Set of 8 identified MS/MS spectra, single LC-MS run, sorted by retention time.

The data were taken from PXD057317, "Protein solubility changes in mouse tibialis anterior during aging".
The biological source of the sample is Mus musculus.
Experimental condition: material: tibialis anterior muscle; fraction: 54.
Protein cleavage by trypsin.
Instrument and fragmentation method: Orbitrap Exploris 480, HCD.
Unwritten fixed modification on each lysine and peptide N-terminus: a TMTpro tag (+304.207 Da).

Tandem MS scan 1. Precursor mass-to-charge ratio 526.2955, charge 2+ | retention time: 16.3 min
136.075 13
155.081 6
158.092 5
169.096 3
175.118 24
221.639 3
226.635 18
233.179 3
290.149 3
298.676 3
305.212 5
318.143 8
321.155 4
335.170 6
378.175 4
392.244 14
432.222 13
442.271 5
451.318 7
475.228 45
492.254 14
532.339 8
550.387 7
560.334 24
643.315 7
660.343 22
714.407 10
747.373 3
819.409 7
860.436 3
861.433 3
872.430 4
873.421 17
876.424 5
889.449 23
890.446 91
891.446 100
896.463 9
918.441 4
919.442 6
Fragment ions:
175.118: y1
492.254: y4
660.343: y6
392.244: b1
560.334: b3
714.407: b5
158.092: y1-NH3
321.155: y2-NH3
378.175: y3-NH3
475.228: y4-NH3
643.315: y6-NH3
532.339: a3
318.143: internal PGY
136.075: immonium Y
305.212: cleaved tag
Suggested sequence: SPAPGYR
Posterior probability: 99%
Runners-up: none
Molecular formula: C41[13C]7H75N11[15N]2O13
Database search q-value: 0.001
Residues the ladder does not order: P2-A3, P4-G5

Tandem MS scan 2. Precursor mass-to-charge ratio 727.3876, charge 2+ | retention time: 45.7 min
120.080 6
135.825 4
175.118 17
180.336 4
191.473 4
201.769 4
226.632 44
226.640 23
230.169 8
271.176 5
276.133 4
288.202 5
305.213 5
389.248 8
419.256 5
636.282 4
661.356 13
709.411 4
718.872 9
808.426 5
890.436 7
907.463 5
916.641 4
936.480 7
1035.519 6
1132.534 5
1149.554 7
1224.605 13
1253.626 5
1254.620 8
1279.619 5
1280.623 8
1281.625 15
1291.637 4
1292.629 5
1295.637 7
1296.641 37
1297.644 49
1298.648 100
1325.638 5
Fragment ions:
175.118: y1
288.202: y2
389.248: y3
907.463: y7
1035.519: y8
419.256: b1
661.356: b3
808.426: b4
936.480: b5
271.176: y2-NH3
890.436: y7-NH3
1149.554: b7-NH3
718.872: parent-NH3++
120.080: immonium F
305.213: cleaved tag
Suggested sequence: NQNFQETLR
Posterior probability: 99%
Runners-up: none
Molecular formula: C56[13C]7H101N17[15N]2O20
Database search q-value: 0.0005
Residues the ladder does not order: none

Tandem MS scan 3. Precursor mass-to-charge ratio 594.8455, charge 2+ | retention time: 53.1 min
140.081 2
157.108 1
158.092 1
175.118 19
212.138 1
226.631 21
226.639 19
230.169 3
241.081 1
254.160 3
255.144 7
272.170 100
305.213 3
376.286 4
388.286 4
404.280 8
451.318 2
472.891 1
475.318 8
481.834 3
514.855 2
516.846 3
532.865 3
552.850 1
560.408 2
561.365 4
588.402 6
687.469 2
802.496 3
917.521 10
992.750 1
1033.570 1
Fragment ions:
175.118: y1
272.170: y2
404.280: b1
475.318: b2
588.402: b3
687.469: b4
802.496: b5
917.521: b6
157.108: y1-H2O
158.092: y1-NH3
254.160: y2-H2O
255.144: y2-NH3
376.286: a1
560.408: a3
305.213: cleaved tag
Suggested sequence: VAIVDDPR
Posterior probability: 99%
Runners-up: none
Molecular formula: C46[13C]7H90N12[15N]2O16
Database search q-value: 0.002
Residues the ladder does not order: none

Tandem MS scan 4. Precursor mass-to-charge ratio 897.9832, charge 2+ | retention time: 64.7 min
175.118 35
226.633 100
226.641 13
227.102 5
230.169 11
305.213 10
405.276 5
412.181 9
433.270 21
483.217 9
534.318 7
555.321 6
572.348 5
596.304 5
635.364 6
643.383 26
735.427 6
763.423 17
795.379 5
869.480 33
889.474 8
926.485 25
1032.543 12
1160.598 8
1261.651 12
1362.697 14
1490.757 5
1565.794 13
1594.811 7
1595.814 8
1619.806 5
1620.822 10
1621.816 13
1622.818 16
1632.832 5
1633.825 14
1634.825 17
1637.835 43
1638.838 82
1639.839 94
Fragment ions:
175.118: y1
572.348: y5
643.383: y6
869.480: y8
1032.543: y9
1160.598: y10
1261.651: y11
1362.697: y12
433.270: b1
534.318: b2
635.364: b3
763.423: b4
926.485: b5
555.321: y5-NH3
405.276: a1
735.427: a4
889.474: parent-NH3++
412.181: internal PEAN
483.217: internal PEANA
596.304: internal PEANAL
305.213: cleaved tag
Suggested sequence: QTTQYPEANALVR
Posterior probability: 99%
Runners-up: none
Molecular formula: C72[13C]7H128N20[15N]2O25
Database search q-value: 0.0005
Residues the ladder does not order: P6-E7, N9-V12

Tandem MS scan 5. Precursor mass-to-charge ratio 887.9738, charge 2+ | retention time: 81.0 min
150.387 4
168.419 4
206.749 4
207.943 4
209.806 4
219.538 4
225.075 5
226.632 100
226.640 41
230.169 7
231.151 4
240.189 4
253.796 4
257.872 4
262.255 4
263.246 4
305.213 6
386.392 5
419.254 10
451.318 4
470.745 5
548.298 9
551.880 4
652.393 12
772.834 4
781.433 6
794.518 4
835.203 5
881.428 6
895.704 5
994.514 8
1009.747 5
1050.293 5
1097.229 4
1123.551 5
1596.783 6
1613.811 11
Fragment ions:
451.318: y1
652.393: y3
781.433: y4
419.254: b1
548.298: b2
881.428: b5
994.514: b6
1123.551: b7
305.213: cleaved tag
Suggested sequence: NEFGELESNK
Posterior probability: 99%
Runners-up: none
Molecular formula: C65[13C]14H125N15[15N]4O26
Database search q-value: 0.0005
Residues the ladder does not order: F3-E5, S8-N9

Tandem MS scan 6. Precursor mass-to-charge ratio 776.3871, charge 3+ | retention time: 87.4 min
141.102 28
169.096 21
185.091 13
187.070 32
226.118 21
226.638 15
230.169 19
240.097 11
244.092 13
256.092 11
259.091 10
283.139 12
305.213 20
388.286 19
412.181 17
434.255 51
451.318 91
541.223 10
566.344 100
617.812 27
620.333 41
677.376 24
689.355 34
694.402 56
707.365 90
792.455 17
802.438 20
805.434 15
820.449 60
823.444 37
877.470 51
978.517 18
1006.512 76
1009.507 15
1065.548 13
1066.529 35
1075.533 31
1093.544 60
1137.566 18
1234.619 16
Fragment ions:
451.318: y1
566.344: y2
694.402: y3
823.444: y4
1009.507: y6
1066.529: y7
1137.566: y8
1234.619: y9
617.812: y9++
434.255: b1
620.333: b2
707.365: b3
820.449: b4
877.470: b5
1006.512: b6
1093.544: b7
677.376: y3-NH3
805.434: y4-H2O
689.355: b3-H2O
802.438: b4-H2O
1075.533: b7-H2O
792.455: a4
978.517: a6
1065.548: a7
141.102: internal PA-CO
169.096: internal PA
185.091: internal SP
187.070: internal GE
226.118: internal PAG
244.092: internal QD
259.091: internal EE
283.139: internal PAGG
412.181: internal PAGGE
541.223: internal PAGGEE
305.213: cleaved tag
Suggested sequence: EWSLGESPAGGEEQDK
Posterior probability: 99%
Runners-up: none
Molecular formula: C88[13C]14H157N21[15N]4O36
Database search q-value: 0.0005
Residues the ladder does not order: G11-E12

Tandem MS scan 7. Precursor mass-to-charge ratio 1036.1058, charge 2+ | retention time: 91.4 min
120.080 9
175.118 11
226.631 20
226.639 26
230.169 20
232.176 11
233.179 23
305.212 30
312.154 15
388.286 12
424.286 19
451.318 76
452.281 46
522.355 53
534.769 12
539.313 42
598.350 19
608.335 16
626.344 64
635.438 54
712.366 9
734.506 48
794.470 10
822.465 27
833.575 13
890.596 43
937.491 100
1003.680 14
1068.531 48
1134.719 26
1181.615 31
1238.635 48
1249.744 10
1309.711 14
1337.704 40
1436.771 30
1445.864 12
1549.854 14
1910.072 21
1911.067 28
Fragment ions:
451.318: y1
522.355: y2
635.438: y3
734.506: y4
833.575: y5
890.596: y6
1003.680: y7
1134.719: y8
1249.744: y9
1445.864: y11
452.281: b1
539.313: b2
626.344: b3
822.465: b5
937.491: b6
1068.531: b7
1181.615: b8
1238.635: b9
1337.704: b10
1436.771: b11
1549.854: b12
608.335: b3-H2O
424.286: a1
598.350: a3
794.470: a5
1309.711: a10
312.154: internal PVD
120.080: immonium F
305.212: cleaved tag
Suggested sequence: FSSPVDMLGVVLAK
Posterior probability: 99%
Runners-up: none
Molecular formula: C83[13C]14H161N17[15N]4O25S
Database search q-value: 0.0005
Residues the ladder does not order: P4-V5

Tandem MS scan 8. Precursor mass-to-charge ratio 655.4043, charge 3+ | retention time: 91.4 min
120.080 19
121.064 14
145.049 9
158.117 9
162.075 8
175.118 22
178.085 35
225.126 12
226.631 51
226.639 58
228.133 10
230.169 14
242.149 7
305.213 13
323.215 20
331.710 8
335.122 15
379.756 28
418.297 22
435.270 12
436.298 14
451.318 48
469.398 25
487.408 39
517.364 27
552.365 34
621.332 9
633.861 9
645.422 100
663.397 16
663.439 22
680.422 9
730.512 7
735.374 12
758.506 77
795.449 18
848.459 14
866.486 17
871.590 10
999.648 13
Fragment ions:
451.318: y1
552.365: y2
680.422: y3
795.449: y4
866.486: y5
418.297: b1
517.364: b2
645.422: b3
758.506: b4
871.590: b5
999.648: b7
663.397: y3-NH3
331.710: y3-H2O++
730.512: a4
228.133: internal VQ
242.149: internal QL
305.213: cleaved tag
Suggested sequence: IVQLLAGVADQTK
Posterior probability: 99%
Runners-up: none
Molecular formula: C76[13C]14H156N18[15N]4O25
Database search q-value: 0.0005
Residues the ladder does not order: A6-G7